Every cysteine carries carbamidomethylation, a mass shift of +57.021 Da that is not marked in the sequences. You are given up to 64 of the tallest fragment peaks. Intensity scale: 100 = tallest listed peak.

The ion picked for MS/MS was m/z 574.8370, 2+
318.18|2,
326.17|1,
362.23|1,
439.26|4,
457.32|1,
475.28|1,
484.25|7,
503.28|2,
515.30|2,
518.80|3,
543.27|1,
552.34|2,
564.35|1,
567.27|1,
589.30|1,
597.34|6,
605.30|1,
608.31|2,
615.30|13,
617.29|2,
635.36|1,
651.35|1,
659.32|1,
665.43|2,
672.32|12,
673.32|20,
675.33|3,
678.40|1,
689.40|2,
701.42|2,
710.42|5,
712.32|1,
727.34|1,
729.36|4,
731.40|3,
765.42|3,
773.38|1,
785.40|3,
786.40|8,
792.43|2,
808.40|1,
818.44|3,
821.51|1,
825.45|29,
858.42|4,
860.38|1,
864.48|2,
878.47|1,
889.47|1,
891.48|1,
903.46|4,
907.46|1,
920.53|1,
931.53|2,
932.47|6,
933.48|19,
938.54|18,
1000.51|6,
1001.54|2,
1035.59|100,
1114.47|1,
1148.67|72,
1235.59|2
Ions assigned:
internal PID	326.17
b4	439.26
y4	484.25
b5	552.34
y5	597.34
b6	665.43
internal PIDLIH	689.40
y6	710.42
y7	825.45
y8-H2O	920.53
b8	931.53
y8	938.54
y9	1035.59
precursor	1148.67
Best match: IPIDLIHEAK (confidence 0.99)
PTMs: none | Chemical formula: C53H89N13O15 | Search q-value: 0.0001 | Order not shown by the fragments: H7-E8, A9-K10

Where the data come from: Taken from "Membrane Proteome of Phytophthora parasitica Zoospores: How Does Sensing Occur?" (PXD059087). This one is from Phytophthora nicotianae. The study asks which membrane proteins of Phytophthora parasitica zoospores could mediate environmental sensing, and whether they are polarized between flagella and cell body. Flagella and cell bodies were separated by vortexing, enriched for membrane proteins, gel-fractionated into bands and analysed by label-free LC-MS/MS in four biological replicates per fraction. The sample: material: zoospore flagella membrane fraction; time: zoospore stage; medium: V8 liquid medium, then 2% water agar for 7 days, zoospores released in water; extract: membrane-enriched (Mem-PER), SDS-PAGE gel band in-gel tryptic digest. Digestion protease: trypsin. The instrument in this experiment was timsTOF Pro.